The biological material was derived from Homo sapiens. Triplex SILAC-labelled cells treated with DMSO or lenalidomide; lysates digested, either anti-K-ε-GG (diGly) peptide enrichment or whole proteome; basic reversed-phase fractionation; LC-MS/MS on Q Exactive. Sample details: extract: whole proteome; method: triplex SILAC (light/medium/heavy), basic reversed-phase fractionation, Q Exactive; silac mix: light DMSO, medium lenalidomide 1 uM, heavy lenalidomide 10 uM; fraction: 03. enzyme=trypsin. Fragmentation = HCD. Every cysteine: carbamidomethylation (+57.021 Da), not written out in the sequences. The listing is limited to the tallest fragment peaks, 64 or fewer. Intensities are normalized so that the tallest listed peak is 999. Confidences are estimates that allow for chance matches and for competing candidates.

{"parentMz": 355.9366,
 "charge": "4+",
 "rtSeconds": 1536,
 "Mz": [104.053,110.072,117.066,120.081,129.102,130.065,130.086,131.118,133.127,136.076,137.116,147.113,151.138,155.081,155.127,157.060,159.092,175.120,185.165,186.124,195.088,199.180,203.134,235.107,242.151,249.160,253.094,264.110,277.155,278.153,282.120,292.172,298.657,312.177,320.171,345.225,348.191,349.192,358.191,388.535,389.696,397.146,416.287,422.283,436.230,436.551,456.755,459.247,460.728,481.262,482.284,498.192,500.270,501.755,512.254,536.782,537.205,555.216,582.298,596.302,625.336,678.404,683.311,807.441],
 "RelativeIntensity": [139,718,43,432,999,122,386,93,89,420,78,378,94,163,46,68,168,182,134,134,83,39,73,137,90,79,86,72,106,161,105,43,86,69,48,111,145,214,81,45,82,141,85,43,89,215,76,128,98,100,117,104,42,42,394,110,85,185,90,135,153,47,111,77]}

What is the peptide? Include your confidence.
ISGHDTGKLYAMK
How sure: 99%

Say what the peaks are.
104.053 = imm. M | 110.072 = imm. H | 129.102 = y1-H2O | 130.086 = y1-NH3 | 136.076 = imm. Y | 147.113 = y1 | 264.110 = internal-SGH-H2O | 278.153 = y2 | 282.120 = internal-SGH | 348.191 = internal-LYA | 349.192 = y3 | 358.191 = b10³⁺ | 388.535 = y10³⁺ | 389.696 = b8-H2O²⁺ | 397.146 = internal-SGHD | 436.551 = y12³⁺ | 512.254 = y4 | 536.782 = b10²⁺ | 582.298 = y10²⁺ | 625.336 = y5